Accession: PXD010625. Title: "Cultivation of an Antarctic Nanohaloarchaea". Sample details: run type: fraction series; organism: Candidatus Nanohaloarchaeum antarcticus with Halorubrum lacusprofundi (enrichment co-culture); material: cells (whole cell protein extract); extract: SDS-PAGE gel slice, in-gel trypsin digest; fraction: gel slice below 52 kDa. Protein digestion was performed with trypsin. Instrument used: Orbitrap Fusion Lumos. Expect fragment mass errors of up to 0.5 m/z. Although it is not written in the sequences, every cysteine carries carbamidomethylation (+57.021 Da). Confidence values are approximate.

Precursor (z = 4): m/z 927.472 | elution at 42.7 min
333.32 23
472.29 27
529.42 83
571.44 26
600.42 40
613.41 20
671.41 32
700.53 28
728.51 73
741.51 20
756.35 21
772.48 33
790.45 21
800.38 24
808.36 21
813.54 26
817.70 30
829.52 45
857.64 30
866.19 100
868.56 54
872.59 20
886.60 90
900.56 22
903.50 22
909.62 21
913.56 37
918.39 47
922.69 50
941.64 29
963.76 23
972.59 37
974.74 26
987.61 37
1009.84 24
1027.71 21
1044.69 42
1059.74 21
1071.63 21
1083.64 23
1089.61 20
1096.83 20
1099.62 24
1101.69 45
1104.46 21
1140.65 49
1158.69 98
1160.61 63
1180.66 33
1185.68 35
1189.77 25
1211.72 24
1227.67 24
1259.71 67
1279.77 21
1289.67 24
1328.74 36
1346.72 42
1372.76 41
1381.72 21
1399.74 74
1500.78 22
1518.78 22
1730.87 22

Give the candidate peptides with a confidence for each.
ATEMAQGTIKEVLGDADLVFVTAGMGGGTGTGAAPVVSK (99%)

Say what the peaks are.
333.32 = y3 | 529.42 = y5 | 600.42 = y6 | 671.41 = y7 | 728.51 = y8 | 790.45 = b8 | 808.36 = b16++ | 829.52 = y9 | 866.19 = b17++ | 868.56 = y10-H2O | 886.60 = y10 | 903.50 = b9 | 922.69 = b18++ | 987.61 = y11 | 1027.71 = y12-NH3 | 1044.69 = y12 | 1083.64 = y13-H2O | 1101.69 = y13 | 1158.69 = y14 | 1160.61 = b11 | 1259.71 = b12 | 1289.67 = y15 | 1328.74 = y16-H2O | 1346.72 = y16 | 1372.76 = b13 | 1500.78 = y18-H2O | 1518.78 = y18 | 1730.87 = b17

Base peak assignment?
m/z 866.19 represents b17++, namely the first 17 residues (ATEMAQGTIKEVLGDAD), charge 2+.

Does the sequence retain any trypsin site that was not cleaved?
Yes: after K10 (1 in all).

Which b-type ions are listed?
b8, b9, b11, b12, b13, b16, b17 and b18.